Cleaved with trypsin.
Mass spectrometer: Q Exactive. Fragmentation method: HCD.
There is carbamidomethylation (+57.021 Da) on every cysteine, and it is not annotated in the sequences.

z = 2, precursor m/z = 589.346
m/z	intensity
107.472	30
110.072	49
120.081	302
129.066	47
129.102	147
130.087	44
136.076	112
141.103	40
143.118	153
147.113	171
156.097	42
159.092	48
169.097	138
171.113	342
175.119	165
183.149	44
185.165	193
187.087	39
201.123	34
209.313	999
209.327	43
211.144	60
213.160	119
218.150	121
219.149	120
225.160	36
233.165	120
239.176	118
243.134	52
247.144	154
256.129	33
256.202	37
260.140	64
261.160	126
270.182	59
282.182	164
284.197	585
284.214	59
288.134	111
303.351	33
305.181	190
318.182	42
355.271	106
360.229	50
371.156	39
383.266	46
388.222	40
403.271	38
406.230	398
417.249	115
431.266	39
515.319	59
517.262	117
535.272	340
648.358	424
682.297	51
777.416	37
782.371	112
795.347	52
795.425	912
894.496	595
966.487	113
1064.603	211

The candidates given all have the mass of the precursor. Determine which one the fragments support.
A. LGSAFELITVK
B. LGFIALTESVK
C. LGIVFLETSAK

Best fit: C
Ion types: b and y; matched: 3 for A, 5 for B and 12 for C.

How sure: 99%
Peak annotations: 147.11 [y1+], 218.15 [y2+], 305.18 [y3+], 406.23 [y4+], 535.27 [y5+], 648.36 [y6+], 795.43 [y7+], 894.50 [y8+], 1064.60 [y10+], 171.11 [b2+], 284.20 [b3+], 383.27 [b4+], 129.10 [y1-H2O+], 130.09 [y1-NH3+], 201.12 [y2-NH3+], 388.22 [y4-H2O+], 517.26 [y5-H2O+], 777.42 [y7-H2O+], 143.12 [a2+], 256.20 [a3+], 355.27 [a4+], 185.17 [internal-IV-CO], 213.16 [internal-IV], 219.15 [internal-VF-CO], 233.17 [internal-FL-CO], 243.13 [internal-LE], 247.14 [internal-VF], 261.16 [internal-FL], 270.18 [internal-GIV], 360.23 [internal-IVF], 417.25 [internal-GIVF], 120.08 [Imm-F]